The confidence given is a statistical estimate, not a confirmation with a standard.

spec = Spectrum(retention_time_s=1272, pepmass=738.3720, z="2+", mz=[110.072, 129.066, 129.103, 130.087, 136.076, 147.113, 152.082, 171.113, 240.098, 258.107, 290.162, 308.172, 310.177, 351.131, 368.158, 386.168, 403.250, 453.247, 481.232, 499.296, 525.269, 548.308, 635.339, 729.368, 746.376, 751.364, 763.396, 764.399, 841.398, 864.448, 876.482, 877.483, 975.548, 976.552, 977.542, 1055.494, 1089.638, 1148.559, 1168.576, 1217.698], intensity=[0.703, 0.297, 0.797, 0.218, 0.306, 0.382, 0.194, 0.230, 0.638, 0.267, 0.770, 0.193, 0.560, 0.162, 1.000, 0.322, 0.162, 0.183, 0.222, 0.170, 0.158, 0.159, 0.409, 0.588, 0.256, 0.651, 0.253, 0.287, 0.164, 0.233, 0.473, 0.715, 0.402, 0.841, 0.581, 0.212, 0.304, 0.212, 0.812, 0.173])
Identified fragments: 147.113 = y1 +K, 310.177 = y2 +Y, 841.398 = y7, 1055.494 = y9 +DV, 1168.576 = y10 +L, 308.172 = b2 +[Acetyl]-HK, 129.103 = y1-H2O, 130.087 = y1-NH3, 290.162 = b2-H2O, 403.250 = b3-H2O, 453.247 = b8-NH3++, 1148.559 = b10-H2O, 152.082 = a1, 729.368 = precursor-H2O++, 110.072 = imm(H), 136.076 = imm(Y)
Proposed peptide: [Acetyl]-HKLDVTSVEDYK
Reliability: 40%
Competing matches: something else - 60%
Precursor neutral mass: 1474.729 Da

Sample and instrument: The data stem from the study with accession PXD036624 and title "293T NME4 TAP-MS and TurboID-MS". Organism(s): Homo sapiens. Conditions of this sample: strain: HEK293T; material: cells; treatment: bait: NME4. Protease: trypsin. Tandem mass spectra were obtained on Q Exactive HF by means of HCD fragmentation.